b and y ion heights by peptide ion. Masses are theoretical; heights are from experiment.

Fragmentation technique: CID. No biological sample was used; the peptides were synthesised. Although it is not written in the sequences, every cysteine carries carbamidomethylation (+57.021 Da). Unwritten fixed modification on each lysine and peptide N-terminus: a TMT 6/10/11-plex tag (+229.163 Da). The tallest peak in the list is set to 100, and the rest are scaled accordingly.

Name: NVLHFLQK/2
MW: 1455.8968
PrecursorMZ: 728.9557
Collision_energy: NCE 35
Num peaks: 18
344.213 32 b1
376.276 36 y1
420.750 3 b5++
443.282 57 b2
451.276 3 y5++
504.334 27 y2
541.321 1 b7++
556.366 77 b3
557.353 8 y7++
617.418 48 y3
693.424 58 b4
764.487 72 y4
840.493 35 b5
901.546 100 y5
953.577 28 b6
1014.630 59 y6
1081.636 32 b7
1113.698 21 y7

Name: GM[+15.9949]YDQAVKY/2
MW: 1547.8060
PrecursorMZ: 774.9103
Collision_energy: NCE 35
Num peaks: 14
287.192 5 b1
434.227 3 b2
539.339 30 y2
597.290 9 b3
638.407 16 y3
684.373 92 b8++
709.445 12 y4
712.317 69 b4
837.503 100 y5
840.376 6 b5
911.413 8 b6
952.530 8 y6
1010.481 18 b7
1115.593 10 y7

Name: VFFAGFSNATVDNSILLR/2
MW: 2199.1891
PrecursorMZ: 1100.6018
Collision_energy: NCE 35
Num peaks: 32
329.239 13 b1
401.287 2 y3
476.307 29 b2
514.371 5 y4
601.403 4 y5
623.375 48 b3
651.854 2 y12++
694.413 36 b4
715.446 100 y6
725.388 4 y13++
751.434 29 b5
753.899 4 y14++
830.473 25 y7
898.502 28 b6
929.541 14 y8
936.486 10 y17++
985.534 11 b7
1030.589 26 y9
1170.615 22 b9
1215.669 13 y11
1271.662 15 b10
1302.701 30 y12
1370.731 4 b11
1449.770 9 y13
1485.758 42 b12
1506.791 54 y14
1577.828 24 y15
1599.800 4 b13
1686.833 2 b14
1724.897 26 y16
1799.917 4 b15
1871.965 23 y17

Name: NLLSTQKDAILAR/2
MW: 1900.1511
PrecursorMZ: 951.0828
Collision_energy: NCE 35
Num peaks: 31
344.213 13 b1
359.240 2 y3
457.297 13 b2
472.324 5 y4
543.361 54 y5
570.381 10 b3
572.356 3 y8++
622.880 5 y9++
657.413 6 b4
658.388 8 y6
666.396 7 y10++
679.906 13 b8++
715.424 5 b9++
722.938 17 y11++
758.461 4 b5
771.966 17 b10++
828.508 19 b11++
864.027 16 b12++
886.520 100 b6
1015.646 4 y7
1143.705 3 y8
1243.777 2 b7
1244.752 6 y9
1331.784 20 y10
1358.804 56 b8
1429.842 3 b9
1444.869 18 y11
1542.926 6 b10
1557.953 10 y12
1656.010 12 b11
1727.047 11 b12

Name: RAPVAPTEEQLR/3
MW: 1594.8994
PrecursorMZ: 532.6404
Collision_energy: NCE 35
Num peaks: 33
175.119 15 y1
193.639 9 b1++
229.158 6 b2++
277.684 4 b3++
288.203 5 y2
327.218 29 b4++
362.737 48 b5++
386.271 6 b1
388.201 3 y6++
411.263 20 b6++
416.262 33 y3
436.727 86 y7++
457.308 6 b2
461.787 20 b7++
472.246 9 y8++
521.780 5 y9++
526.309 100 b8++
545.304 33 y4
554.361 2 b3
570.306 1 y10++
590.830 53 b9++
653.430 18 b4
654.859 89 b10++
674.347 35 y5
711.401 29 b11++
724.467 43 b5
775.394 38 y6
872.447 59 y7
943.484 14 y8
1139.605 6 y10
1180.652 2 b9
1210.643 1 y11
1308.711 2 b10

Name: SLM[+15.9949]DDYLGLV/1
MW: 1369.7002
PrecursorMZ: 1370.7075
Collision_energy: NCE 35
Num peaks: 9
430.286 2 b2
577.322 2 b3
692.349 19 b4
807.376 41 b5
970.439 23 b6
1054.513 2 y9
1083.523 58 b7
1140.544 35 b8
1253.629 100 b9